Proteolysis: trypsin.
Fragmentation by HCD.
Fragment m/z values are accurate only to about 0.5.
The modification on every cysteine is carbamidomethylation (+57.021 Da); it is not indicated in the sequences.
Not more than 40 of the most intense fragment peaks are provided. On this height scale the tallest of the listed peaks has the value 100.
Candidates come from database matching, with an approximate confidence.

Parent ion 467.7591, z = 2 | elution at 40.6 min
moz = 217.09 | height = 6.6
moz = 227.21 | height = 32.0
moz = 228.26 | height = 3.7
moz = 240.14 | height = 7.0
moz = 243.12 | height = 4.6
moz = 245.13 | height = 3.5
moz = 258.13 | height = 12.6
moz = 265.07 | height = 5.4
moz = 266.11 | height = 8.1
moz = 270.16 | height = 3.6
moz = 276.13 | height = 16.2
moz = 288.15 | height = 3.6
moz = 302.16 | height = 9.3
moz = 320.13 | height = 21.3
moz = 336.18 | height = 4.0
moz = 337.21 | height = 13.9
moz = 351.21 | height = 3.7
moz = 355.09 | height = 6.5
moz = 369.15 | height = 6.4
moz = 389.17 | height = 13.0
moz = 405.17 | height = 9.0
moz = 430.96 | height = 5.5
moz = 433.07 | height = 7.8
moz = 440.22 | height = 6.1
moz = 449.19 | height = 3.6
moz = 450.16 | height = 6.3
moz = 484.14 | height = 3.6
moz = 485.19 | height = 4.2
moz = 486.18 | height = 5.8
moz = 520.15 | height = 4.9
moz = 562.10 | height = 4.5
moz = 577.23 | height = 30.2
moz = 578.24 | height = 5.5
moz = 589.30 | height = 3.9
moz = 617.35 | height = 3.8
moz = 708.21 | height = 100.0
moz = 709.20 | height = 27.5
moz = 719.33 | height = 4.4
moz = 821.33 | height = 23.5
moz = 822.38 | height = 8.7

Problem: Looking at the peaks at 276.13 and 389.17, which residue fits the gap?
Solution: Gap 113.04: leucine or isoleucine (L/I), residue mass 113.08.

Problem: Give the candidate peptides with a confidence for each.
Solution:
1. LLMGMIEK | confident

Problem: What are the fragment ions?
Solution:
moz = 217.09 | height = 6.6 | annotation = none
moz = 227.21 | height = 32.0 | annotation = b2
moz = 228.26 | height = 3.7 | annotation = none
moz = 240.14 | height = 7.0 | annotation = none
moz = 243.12 | height = 4.6 | annotation = none
moz = 245.13 | height = 3.5 | annotation = none
moz = 258.13 | height = 12.6 | annotation = y2-18
moz = 265.07 | height = 5.4 | annotation = none
moz = 266.11 | height = 8.1 | annotation = none
moz = 270.16 | height = 3.6 | annotation = none
moz = 276.13 | height = 16.2 | annotation = y2
moz = 288.15 | height = 3.6 | annotation = none
moz = 302.16 | height = 9.3 | annotation = none
moz = 320.13 | height = 21.3 | annotation = none
moz = 336.18 | height = 4.0 | annotation = none
moz = 337.21 | height = 13.9 | annotation = none
moz = 351.21 | height = 3.7 | annotation = none
moz = 355.09 | height = 6.5 | annotation = none
moz = 369.15 | height = 6.4 | annotation = none
moz = 389.17 | height = 13.0 | annotation = y3
moz = 405.17 | height = 9.0 | annotation = none
moz = 430.96 | height = 5.5 | annotation = none
moz = 433.07 | height = 7.8 | annotation = none
moz = 440.22 | height = 6.1 | annotation = none
moz = 449.19 | height = 3.6 | annotation = none
moz = 450.16 | height = 6.3 | annotation = none
moz = 484.14 | height = 3.6 | annotation = none
moz = 485.19 | height = 4.2 | annotation = none
moz = 486.18 | height = 5.8 | annotation = none
moz = 520.15 | height = 4.9 | annotation = y4
moz = 562.10 | height = 4.5 | annotation = none
moz = 577.23 | height = 30.2 | annotation = y5
moz = 578.24 | height = 5.5 | annotation = y5 iso1
moz = 589.30 | height = 3.9 | annotation = none
moz = 617.35 | height = 3.8 | annotation = none
moz = 708.21 | height = 100.0 | annotation = y6
moz = 709.20 | height = 27.5 | annotation = y6 iso1
moz = 719.33 | height = 4.4 | annotation = none
moz = 821.33 | height = 23.5 | annotation = y7
moz = 822.38 | height = 8.7 | annotation = y7 iso1